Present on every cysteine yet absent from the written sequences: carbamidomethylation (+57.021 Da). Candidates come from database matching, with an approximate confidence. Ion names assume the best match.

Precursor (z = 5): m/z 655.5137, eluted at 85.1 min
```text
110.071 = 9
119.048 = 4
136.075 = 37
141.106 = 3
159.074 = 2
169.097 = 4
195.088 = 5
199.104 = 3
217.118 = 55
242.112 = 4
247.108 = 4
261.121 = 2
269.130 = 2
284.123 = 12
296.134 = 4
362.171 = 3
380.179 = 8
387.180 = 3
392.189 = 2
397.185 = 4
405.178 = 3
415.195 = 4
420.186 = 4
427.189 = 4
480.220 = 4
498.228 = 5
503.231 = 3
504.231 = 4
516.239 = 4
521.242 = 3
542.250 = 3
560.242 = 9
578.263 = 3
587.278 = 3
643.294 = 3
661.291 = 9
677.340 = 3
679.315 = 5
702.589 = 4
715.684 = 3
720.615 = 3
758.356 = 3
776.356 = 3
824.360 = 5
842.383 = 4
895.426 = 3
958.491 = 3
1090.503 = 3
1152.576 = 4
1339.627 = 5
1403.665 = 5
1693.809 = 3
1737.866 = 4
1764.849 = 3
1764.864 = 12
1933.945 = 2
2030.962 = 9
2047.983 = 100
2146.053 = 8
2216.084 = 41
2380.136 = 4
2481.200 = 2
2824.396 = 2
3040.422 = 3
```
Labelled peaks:
110.071: imm H
136.075: imm Y
169.097: int(PA)
195.088: b2
199.104: y2-H2O
217.118: y2
261.121: int(YP)
284.123: int(PAD)
296.134: b3
362.171: y3-H2O
380.179: y3
504.231: b5
587.278: b6-H2O
715.684: b22+++
776.356: y9-H2O
895.426: y10
1090.503: b11
1339.627: b28-NH3++
1403.665: b30-NH3++
1693.809: b17
1764.849: b18
2030.962: b21-NH3
2047.983: b21
2216.084: b23
3040.422: b32-NH3
Top hit: HGTAHTGPHGHHRPAAAAPADPAYTGTGAGAYPT (prob. 90%)
Formula: C142H205N47O44; Matched intensity: 68%; Bond coverage: 12 of 33; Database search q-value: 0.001; Observed mass: 3272.532 Da; Order taken from the database: H1-G2, A4-H5, T6-H11, H12-A17, P19-D21, T25-A31, P33-T34

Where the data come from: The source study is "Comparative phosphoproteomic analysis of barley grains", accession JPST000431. Peptides were produced with trypsin as the protease. Run on TripleTOF 5600.